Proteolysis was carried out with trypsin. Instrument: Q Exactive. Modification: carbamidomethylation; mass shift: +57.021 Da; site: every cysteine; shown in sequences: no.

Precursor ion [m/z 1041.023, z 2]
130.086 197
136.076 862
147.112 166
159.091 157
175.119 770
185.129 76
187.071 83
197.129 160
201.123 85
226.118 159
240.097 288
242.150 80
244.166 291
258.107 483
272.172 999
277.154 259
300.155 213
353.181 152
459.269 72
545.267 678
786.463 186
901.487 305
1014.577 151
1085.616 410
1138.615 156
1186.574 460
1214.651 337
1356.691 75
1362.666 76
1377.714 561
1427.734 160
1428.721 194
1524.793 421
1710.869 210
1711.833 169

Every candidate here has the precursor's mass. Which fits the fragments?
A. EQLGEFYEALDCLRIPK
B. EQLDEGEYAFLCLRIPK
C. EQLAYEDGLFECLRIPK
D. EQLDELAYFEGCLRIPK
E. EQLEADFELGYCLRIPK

Answer A: EQLGEFYEALDCLRIPK. Matched fragment ions of the b and y series: 11 for A, 5 for B, 5 for C, 5 for D and 5 for E.

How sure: very strong
Interpreted peaks: y1-NH3 = 130.086; imm. Y = 136.076; y1 = 147.112; AL internal = 185.129; GE internal = 187.071; b2-H2O = 240.097; QL internal = 242.150; y2 = 244.166; b2 = 258.107; LGE internal = 300.155; b3-H2O = 353.181; y6 = 786.463; y7 = 901.487; y8 = 1014.577; y9 = 1085.616; y10 = 1214.651; y11 = 1377.714; y12 = 1524.793; y14 = 1710.869